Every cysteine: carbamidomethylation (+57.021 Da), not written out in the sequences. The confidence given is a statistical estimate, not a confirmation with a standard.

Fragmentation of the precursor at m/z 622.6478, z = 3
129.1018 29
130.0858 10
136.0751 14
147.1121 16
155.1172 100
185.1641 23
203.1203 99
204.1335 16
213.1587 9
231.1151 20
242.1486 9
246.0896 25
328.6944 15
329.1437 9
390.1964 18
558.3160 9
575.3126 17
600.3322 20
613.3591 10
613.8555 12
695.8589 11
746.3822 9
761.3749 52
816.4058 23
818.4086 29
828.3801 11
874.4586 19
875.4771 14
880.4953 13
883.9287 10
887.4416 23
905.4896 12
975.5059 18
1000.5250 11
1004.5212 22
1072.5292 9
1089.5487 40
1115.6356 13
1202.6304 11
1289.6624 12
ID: VMGSTTSINTLGEGKGEGK, 99%
Mods: none
Formula: C76H132N22O30S
Calculated mass: 1864.9200 Da
Mass error: +0.8 ppm
Explained intensity: 53%
Cleavages seen: 14 of 18
Source protein: Family with sequence similarity 83 member Hb (fam83hb, A0A671UF93)
Protein positions: 1007-1025
Species: Sparus aurata
Measured neutral mass: 1864.922 Da
Stretches of unproven order: G3-S4, G12-E13, G14-K15, G16-E17
Fragment assignments: {"y1": 147.1121, "y2": 204.1335, "y4": 390.1964, "y6": 575.3126, "y8": 761.3749, "y9": 874.4586, "y10": 975.5059, "y11": 1089.5487, "y12": 1202.6304, "y13": 1289.6624, "y14^2": 695.8589, "y15^2": 746.3822, "y17^2": 818.4086, "y18^2": 883.9287, "b2": 231.1151, "y1-H2O": 129.1018, "y1-NH3": 130.0858, "y11-NH3": 1072.5292, "a2": 203.1203}

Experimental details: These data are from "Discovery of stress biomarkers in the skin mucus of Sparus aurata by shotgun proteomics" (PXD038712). The biological material was derived from Sparus aurata. Experimental condition: material: skin mucus; treatment: hypoxia. Peptides were produced with trypsin as the protease. These spectra were measured on Q Exactive.